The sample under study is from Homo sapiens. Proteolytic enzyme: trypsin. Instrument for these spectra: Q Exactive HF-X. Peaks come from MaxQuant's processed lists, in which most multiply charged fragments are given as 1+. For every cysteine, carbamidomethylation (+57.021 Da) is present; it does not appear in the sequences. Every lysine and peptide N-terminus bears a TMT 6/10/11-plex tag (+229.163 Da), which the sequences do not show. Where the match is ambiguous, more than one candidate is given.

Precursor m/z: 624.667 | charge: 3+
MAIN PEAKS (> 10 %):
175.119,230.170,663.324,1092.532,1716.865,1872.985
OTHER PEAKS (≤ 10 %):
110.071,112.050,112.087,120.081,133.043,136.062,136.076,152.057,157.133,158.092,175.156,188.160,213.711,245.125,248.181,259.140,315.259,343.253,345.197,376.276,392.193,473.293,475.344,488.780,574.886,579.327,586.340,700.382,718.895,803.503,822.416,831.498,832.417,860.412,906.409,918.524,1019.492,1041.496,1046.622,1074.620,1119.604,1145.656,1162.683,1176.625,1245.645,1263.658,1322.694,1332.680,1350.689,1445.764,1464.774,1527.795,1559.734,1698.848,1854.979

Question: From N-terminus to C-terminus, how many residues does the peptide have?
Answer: Length: 14 residues.

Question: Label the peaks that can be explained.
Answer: Imm-R-NH3 112.087, Imm-F 120.081, y1-NH3+ 158.092, y1+ 175.119, whole tag 230.170, y2-NH3+ 245.125, b1+ 345.197, y3-NH3+ 392.193, a3+ 803.503, y8-H2O+ 822.416, b3+ 831.498, b4+ 918.524, y11+ 1041.496, b7+ 1119.604, b8+ 1176.625, b9-H2O+ 1245.645, b9+ 1263.658, a10+ 1322.694, b10-H2O+ 1332.680, b10+ 1350.689, b11-H2O+ 1445.764, y13+ 1527.795

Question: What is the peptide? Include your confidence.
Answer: DKESGGSGSSLFSR
Match confidence: secure, 99%

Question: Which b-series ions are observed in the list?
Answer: b1, b3, b4, b7, b8, b9 and b10.

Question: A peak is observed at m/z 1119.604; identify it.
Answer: The peak at m/z 1119.604 comes from b7+, that is, the first 7 residues (DKESGGS), charge 1+.

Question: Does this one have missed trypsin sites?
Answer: The missed-cleavage count is 1, with no cut after K2.

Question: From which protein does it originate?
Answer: Monocarboxylate transporter 10 (SLC16A10, Q8TF71), residues 260 to 273.